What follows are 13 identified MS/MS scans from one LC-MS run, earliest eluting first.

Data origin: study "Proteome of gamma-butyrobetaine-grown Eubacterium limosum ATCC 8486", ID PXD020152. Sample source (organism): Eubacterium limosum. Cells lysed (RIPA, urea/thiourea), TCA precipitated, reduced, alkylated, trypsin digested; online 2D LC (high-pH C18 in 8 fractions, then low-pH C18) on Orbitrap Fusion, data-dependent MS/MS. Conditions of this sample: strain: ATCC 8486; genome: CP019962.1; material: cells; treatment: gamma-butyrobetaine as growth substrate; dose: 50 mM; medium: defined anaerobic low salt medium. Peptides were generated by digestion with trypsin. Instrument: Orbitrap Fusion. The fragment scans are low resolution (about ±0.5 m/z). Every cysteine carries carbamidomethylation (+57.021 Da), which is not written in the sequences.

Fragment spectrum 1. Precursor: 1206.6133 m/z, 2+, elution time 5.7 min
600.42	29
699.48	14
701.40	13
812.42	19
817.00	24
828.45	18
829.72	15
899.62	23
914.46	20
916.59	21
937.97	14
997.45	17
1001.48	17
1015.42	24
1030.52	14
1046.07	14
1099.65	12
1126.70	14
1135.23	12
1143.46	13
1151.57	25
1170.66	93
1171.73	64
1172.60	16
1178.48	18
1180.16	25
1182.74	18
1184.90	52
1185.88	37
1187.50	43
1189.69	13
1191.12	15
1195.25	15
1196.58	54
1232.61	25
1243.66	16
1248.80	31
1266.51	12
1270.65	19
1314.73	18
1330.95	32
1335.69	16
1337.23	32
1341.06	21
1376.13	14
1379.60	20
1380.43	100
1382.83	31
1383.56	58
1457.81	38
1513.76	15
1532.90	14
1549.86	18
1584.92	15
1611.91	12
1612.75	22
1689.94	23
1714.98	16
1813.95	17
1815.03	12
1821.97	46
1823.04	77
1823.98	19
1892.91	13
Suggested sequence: NQYNAPISAALVAEAAEVYYVR
ID confidence: high
Also possible: n/a
Share of listed intensity explained: 24%
Peak annotations: 1170.66 -> y10, 1171.73 -> y10 isotope, 1821.97 -> y17, 1382.83 -> y12, 600.42 -> y4, 899.62 -> y7, 828.45 -> y6, 1584.92 -> b16, 1513.76 -> b15, 1126.70 -> b11-NH3, 1030.52 -> b10, 699.48 -> y5, 1611.91 -> y15, 1099.65 -> y9

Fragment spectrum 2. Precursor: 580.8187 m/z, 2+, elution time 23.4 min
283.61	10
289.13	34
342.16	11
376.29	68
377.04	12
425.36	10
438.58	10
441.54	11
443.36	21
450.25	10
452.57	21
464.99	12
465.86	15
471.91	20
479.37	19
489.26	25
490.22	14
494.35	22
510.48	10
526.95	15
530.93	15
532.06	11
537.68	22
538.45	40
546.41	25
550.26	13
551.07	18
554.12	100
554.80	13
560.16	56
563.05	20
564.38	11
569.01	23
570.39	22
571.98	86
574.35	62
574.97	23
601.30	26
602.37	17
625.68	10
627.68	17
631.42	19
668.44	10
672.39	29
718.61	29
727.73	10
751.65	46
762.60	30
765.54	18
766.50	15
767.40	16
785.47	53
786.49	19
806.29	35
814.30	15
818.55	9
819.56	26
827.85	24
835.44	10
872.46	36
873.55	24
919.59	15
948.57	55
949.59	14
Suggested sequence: VIETSAALSGGR
ID confidence: high
Also possible: n/a
Share of listed intensity explained: 40%
Peak annotations: 571.98 -> p-H2O²⁺, 376.29 -> y4, 560.16 -> y6, 948.57 -> y10, 785.47 -> b8, 872.46 -> b9, 289.13 -> y3, 672.39 -> b7, 601.30 -> b6, 819.56 -> y9, 489.26 -> y5, 873.55 -> b9 isotope, 443.36 -> b4, 631.42 -> y7, 786.49 -> b8 isotope, 767.40 -> b8-H2O, 949.59 -> y10 isotope, 342.16 -> b3, 425.36 -> b4-H2O

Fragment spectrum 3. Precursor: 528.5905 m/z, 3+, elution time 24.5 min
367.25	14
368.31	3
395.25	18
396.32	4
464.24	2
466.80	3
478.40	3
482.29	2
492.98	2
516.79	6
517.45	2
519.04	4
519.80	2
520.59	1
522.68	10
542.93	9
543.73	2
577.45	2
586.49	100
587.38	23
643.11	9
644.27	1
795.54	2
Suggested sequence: EGLISEDELHQGEK
ID confidence: fairly high
Also possible: n/a
Share of listed intensity explained: 70%
Peak annotations: 586.49 -> y10²⁺, 395.25 -> b4-H2O, 522.68 -> p-H2O³⁺, 542.93 -> y9²⁺, 643.11 -> y11²⁺, 396.32 -> b4-H2O isotope, 478.40 -> y8²⁺, 466.80 -> y12³⁺

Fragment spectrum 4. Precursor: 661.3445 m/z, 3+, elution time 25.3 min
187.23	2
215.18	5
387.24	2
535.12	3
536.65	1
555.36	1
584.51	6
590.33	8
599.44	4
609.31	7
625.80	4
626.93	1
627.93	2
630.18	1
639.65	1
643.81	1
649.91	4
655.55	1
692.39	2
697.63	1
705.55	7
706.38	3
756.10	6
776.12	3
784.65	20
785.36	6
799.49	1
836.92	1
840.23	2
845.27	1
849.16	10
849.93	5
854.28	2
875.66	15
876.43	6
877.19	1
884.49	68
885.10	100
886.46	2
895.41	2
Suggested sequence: TIAEGTPDEIKNNPDVIR
ID confidence: high
Also possible: n/a
Share of listed intensity explained: 47%
Peak annotations: 884.49 -> y16²⁺, 784.65 -> y14²⁺, 875.66 -> y16-H2O²⁺, 849.16 -> y15²⁺, 590.33 -> y16³⁺ or y10-H2O²⁺, 705.55 -> y12²⁺, 756.10 -> y13²⁺, 785.36 -> b8, 215.18 -> b2, 535.12 -> y9²⁺, 187.23 -> a2

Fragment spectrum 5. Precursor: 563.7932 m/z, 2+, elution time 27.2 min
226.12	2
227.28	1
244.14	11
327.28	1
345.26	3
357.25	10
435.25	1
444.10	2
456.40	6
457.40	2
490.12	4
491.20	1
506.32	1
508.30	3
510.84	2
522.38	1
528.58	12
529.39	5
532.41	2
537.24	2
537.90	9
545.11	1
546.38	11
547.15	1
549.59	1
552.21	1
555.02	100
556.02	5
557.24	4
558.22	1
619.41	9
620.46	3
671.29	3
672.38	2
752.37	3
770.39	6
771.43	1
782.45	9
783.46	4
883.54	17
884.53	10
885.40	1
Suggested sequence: DQTYYVPLK
ID confidence: high
Also possible: n/a
Share of listed intensity explained: 75%
Peak annotations: 555.02 -> p-H2O²⁺, 883.54 -> y7, 244.14 -> b2, 884.53 -> y7 isotope, 357.25 -> y3, 619.41 -> y5, 782.45 -> y6, 770.39 -> b6, 456.40 -> y4, 490.12 -> b4-H2O, 783.46 -> y6 isotope, 345.26 -> b3, 671.29 -> b5, 620.46 -> y5 isotope, 752.37 -> b6-H2O, 508.30 -> b4, 226.12 -> b2-H2O, 457.40 -> y4 isotope, 672.38 -> b5 isotope, 771.43 -> b6 isotope

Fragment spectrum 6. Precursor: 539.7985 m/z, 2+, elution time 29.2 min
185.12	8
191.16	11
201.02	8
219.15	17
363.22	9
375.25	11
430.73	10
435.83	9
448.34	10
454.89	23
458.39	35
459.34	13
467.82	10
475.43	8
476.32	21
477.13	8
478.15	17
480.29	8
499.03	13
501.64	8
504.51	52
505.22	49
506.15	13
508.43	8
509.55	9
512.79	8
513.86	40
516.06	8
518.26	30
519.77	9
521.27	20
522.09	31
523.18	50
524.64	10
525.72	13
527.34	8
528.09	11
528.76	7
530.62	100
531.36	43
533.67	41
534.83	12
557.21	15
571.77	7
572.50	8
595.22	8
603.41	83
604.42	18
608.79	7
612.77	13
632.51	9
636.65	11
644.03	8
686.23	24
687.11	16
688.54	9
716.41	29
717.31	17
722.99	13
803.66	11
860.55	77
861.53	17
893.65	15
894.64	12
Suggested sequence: FAGSIVESLR
ID confidence: high
Also possible: n/a
Share of listed intensity explained: 44%
Peak annotations: 530.62 -> p-H2O²⁺, 603.41 -> y5, 860.55 -> y8, 504.51 -> y4, 458.39 -> b5-H2O, 716.41 -> y6, 476.32 -> b5, 604.42 -> y5 isotope, 717.31 -> y6 isotope, 861.53 -> y8 isotope, 219.15 -> b2, 459.34 -> b5-H2O isotope, 375.25 -> y3, 191.16 -> a2, 803.66 -> y7, 448.34 -> a5, 363.22 -> b4, 477.13 -> b5 isotope, 201.02 -> b2-H2O

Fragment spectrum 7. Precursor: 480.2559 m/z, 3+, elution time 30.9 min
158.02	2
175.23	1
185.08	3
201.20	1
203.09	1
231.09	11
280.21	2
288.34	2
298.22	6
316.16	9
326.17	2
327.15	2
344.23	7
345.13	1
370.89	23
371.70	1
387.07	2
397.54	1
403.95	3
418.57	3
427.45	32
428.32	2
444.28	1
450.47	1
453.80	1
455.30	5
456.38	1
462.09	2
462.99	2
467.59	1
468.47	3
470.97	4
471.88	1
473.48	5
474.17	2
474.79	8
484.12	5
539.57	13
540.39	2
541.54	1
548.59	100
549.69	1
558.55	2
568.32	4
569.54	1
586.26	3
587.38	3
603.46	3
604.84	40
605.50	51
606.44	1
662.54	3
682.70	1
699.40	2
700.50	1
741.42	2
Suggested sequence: DDIELIHESVLR
ID confidence: high
Also possible: n/a
Share of listed intensity explained: 66%
Peak annotations: 548.59 -> y9²⁺, 604.84 -> y10²⁺, 427.45 -> y7²⁺, 370.89 -> y6²⁺, 539.57 -> y9-H2O²⁺, 231.09 -> b2, 316.16 -> a3, 344.23 -> b3, 455.30 -> b4-H2O, 484.12 -> y8²⁺, 568.32 -> b5-H2O, 662.54 -> y11²⁺, 603.46 -> y5, 586.26 -> b5, 326.17 -> b3-H2O, 456.38 -> b4-H2O isotope

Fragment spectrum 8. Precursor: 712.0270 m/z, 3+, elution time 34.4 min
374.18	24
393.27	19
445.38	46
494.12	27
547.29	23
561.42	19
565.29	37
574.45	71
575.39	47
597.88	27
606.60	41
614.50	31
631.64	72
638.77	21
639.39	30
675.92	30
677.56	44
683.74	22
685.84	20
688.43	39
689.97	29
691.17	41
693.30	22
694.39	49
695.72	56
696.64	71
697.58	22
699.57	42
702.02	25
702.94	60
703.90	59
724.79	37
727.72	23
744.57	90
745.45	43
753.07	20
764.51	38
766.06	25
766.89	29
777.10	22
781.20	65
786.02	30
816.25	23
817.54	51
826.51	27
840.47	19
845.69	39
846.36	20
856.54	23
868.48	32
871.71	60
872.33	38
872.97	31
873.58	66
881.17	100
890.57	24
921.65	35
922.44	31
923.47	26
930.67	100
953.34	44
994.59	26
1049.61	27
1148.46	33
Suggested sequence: NDYTADQIQVLEGLEAVQK
ID confidence: high
Also possible: n/a
Share of listed intensity explained: 44%
Peak annotations: 881.17 -> b16²⁺, 930.67 -> b17²⁺, 744.57 -> y7, 631.64 -> b11²⁺, 574.45 -> y5, 873.58 -> y8, 781.20 -> b14²⁺, 871.71 -> y16²⁺, 445.38 -> y4, 953.34 -> y17²⁺, 745.45 -> y7 isotope, 845.69 -> b15²⁺, 565.29 -> b5, 724.79 -> b13²⁺, 921.65 -> b8 or b17-H2O²⁺, 1049.61 -> b9, 494.12 -> y9²⁺ or b4, 994.59 -> b18²⁺, 374.18 -> y3, 547.29 -> b5-H2O, 856.54 -> y8-NH3, 393.27 -> b3

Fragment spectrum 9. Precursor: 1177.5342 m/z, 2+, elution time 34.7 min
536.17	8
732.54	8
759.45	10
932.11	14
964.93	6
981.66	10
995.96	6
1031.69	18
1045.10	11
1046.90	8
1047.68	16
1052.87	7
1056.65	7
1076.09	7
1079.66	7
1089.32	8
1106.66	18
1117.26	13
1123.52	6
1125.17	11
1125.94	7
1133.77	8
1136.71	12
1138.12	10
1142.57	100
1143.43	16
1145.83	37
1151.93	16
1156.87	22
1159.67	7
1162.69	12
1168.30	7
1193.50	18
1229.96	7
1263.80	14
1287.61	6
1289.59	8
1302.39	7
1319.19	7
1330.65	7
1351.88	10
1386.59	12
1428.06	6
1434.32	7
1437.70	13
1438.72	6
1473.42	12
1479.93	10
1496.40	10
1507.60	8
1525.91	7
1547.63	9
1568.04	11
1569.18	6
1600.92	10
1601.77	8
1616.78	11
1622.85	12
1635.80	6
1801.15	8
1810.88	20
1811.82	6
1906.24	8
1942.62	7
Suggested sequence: M(+15.99)PADLPIYMISGDSDPVSNMGK
ID confidence: fairly high
Also possible: n/a
Share of listed intensity explained: 21%
Peak annotations: 1810.88 -> y17, 1106.66 -> y11, 1193.50 -> y12, 1437.70 -> y14, 1622.85 -> b15, 1600.92 -> y15, 1601.77 -> y15 isotope, 1133.77 -> a10, 732.54 -> y7, 1289.59 -> y13-NH3, 536.17 -> y5, 1507.60 -> b14, 1438.72 -> y14 isotope, 1811.82 -> y17 isotope, 1287.61 -> b12-H2O

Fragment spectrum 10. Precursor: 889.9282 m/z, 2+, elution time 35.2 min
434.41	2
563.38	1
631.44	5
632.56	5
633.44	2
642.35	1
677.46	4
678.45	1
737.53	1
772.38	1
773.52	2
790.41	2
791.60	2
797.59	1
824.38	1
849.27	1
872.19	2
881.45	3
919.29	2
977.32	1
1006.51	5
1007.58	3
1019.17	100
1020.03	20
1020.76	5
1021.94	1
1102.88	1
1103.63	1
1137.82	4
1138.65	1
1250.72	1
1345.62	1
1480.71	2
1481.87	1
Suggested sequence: GQIDDLMSEINETVSK
ID confidence: fairly high
Also possible: n/a
Share of listed intensity explained: 11%
Peak annotations: 1006.51 -> y9, 1137.82 -> y10, 677.46 -> y6, 1007.58 -> y9 isotope, 434.41 -> y4, 1138.65 -> y10 isotope, 563.38 -> y5, 678.45 -> y6 isotope

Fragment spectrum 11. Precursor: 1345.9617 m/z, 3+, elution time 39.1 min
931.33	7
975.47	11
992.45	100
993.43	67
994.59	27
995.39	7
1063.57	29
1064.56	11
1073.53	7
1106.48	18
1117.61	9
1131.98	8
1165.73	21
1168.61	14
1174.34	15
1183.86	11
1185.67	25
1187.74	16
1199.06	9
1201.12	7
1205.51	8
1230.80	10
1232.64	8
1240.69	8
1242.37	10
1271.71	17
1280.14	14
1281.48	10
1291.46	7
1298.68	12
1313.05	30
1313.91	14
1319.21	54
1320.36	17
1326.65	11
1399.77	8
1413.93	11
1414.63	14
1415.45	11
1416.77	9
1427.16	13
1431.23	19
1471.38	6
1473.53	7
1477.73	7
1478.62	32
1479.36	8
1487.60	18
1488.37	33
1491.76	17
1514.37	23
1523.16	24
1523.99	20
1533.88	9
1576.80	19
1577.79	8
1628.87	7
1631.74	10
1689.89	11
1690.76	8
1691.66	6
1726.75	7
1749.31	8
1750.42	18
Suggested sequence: VLNNVM(+15.99)GVENVDISCLDEDTIIVADDLAPSDTAQMDK
ID confidence: fairly high
Also possible: n/a
Share of listed intensity explained: 44%
Peak annotations: 992.45 -> y9, 993.43 -> y9 isotope, 1478.62 -> b27-H2O²⁺, 1063.57 -> y10, 1185.67 -> b11, 1523.16 -> b28²⁺, 1576.80 -> y15, 1487.60 -> b27²⁺, 1174.34 -> b21²⁺, 1168.61 -> b11-NH3, 1280.14 -> b23²⁺, 1064.56 -> y10 isotope, 1689.89 -> y16, 1413.93 -> b13, 975.47 -> y9-NH3, 1230.80 -> b22²⁺, 1117.61 -> b20²⁺, 1690.76 -> y16 isotope, 1131.98 -> y21²⁺, 1577.79 -> y15 isotope, 1477.73 -> y14, 1291.46 -> y12

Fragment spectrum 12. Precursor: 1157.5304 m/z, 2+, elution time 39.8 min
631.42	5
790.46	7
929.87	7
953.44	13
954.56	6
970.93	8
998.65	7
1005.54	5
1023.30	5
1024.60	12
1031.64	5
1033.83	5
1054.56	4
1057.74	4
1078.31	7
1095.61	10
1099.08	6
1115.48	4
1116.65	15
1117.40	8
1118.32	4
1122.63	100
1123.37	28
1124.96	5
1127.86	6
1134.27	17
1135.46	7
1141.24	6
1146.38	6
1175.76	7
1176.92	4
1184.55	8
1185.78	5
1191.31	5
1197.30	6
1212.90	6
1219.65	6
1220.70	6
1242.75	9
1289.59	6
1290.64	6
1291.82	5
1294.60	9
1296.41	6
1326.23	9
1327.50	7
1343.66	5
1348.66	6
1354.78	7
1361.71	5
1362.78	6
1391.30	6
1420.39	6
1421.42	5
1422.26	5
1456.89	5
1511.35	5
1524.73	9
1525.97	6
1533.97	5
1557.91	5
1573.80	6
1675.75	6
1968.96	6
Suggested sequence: TFYDITSDEFAAYMAEIAQK
ID confidence: fairly high
Also possible: n/a
Share of listed intensity explained: 22%
Peak annotations: 953.44 -> y8, 1024.60 -> y9, 1095.61 -> y10, 1524.73 -> b13, 1242.75 -> y11, 790.46 -> y7, 1354.78 -> y12-NH3, 1968.96 -> b17, 1290.64 -> b11, 1219.65 -> b10, 1573.80 -> y14, 954.56 -> y8 isotope, 1343.66 -> b12-H2O, 1291.82 -> b11 isotope, 1361.71 -> b12, 1054.56 -> b9-H2O

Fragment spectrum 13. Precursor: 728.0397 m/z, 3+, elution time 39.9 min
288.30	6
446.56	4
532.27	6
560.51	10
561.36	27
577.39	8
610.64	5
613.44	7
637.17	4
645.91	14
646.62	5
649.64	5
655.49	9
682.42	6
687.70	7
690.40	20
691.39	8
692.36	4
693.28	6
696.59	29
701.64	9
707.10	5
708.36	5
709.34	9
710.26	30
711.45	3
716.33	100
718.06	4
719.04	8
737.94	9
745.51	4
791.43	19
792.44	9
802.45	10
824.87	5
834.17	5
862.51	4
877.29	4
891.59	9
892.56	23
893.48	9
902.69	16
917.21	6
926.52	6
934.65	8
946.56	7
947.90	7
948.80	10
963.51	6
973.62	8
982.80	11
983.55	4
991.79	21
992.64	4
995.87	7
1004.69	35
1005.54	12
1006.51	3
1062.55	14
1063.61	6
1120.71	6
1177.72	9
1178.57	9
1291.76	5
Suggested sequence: SLLDSTQFAVDLTTECILR
ID confidence: high
Also possible: n/a
Share of listed intensity explained: 45%
Peak annotations: 1004.69 -> b18²⁺, 696.59 -> b13²⁺, 561.36 -> y4, 892.56 -> y7 or b8, 991.79 -> y17²⁺, 690.40 -> y5, 791.43 -> y6, 645.91 -> y11²⁺ or b12²⁺, 1062.55 -> b10, 1005.54 -> y8, 802.45 -> b15-H2O²⁺, 1177.72 -> b11, 792.44 -> y6 isotope, 891.59 -> b16²⁺, 737.94 -> b14-H2O²⁺, 691.39 -> y5 isotope, 947.90 -> b17²⁺, 1063.61 -> b10 isotope, 288.30 -> y2, 963.51 -> b9, 1120.71 -> y9, 834.17 -> y14²⁺, 745.51 -> b7, 1006.51 -> y8 isotope